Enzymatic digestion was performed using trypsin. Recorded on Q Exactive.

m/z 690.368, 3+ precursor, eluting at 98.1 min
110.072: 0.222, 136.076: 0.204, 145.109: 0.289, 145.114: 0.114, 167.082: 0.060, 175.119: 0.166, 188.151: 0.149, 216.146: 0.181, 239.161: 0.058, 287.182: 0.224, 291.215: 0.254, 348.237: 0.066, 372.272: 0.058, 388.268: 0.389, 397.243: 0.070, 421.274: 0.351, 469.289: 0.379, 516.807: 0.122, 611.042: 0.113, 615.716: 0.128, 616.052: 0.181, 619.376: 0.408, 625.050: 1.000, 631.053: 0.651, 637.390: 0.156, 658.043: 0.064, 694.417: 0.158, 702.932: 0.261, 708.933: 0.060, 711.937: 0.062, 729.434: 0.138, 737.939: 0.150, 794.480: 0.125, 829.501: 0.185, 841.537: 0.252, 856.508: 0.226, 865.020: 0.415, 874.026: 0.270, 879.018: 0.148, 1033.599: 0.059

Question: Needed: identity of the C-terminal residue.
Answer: Lysine (K).

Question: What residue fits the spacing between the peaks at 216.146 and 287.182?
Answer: Gap of 71.036 observed, consistent with residue mass 71.037 for alanine (A).

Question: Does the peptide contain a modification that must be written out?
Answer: Yes. Present: an iTRAQ 4-plex tag on the N-terminus, phosphorylation on S4, phosphorylation on S10 and an iTRAQ 4-plex tag on K16.

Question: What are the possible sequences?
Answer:
1. [+144.1021]-AALS[+79.9663]PARLGS[+79.9663]PIRSPK[+144.1021]	high
2. [+144.1021]-AALS[+79.9663]PARLGSPIRS[+79.9663]PK[+144.1021]	very low

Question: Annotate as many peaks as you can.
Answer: cleaved tag 145.109, a1 188.151, b1 216.146, b2 287.182, y1 291.215, a3 372.272, y2 388.268, b7-98^2+ 397.243, y6^2+ 421.274, b4-98 469.289, y12-98^2+ 702.932, y6 841.537

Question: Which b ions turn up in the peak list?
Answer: b1 and b2.